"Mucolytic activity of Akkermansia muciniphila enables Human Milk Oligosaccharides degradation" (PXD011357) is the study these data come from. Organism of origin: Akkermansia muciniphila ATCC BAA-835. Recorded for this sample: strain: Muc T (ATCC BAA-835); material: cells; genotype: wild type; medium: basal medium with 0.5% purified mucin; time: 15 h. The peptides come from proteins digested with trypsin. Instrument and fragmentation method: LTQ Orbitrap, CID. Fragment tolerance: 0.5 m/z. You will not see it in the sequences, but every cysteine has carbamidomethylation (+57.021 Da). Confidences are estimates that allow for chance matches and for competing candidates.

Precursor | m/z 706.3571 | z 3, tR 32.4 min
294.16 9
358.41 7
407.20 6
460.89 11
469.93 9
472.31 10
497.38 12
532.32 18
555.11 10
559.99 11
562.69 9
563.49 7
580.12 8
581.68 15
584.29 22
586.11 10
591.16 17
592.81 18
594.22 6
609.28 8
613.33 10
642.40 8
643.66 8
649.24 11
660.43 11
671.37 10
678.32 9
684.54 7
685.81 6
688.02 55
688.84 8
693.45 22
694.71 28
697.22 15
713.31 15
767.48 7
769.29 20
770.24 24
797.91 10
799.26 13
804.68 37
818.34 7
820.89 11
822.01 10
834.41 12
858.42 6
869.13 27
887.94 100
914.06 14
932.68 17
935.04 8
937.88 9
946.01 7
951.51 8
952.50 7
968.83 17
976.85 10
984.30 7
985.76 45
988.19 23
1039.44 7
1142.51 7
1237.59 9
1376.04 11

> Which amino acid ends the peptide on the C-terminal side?
Lysine, written K.

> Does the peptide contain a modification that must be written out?
Modifications to report: none.

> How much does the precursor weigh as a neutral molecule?
2116.049 Da. Working: subtract the proton mass 1.00728 from the m/z, then multiply by 3.

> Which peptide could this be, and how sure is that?
  AAAEPDNKELQEQLAQFSK: 99%

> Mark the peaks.
580.12 (y5), 693.45 (y6), 887.94 (y15++), 988.19 (y17++), 555.11 (b6), 1039.44 (b10), 584.29 (b11++), 649.24 (b12++), 713.31 (b13++), 804.68 (b15++), 869.13 (b16++), 985.76 (b18++), 769.29 (b14++ or a8)

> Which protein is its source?
Tetratricopeptide repeat protein (Amuc_1443, B2UKZ2), residues 303 to 321.

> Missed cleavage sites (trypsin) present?
Yes, 1: after K8.

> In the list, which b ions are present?
b6, b10, b11, b12, b13, b15, b16 and b18.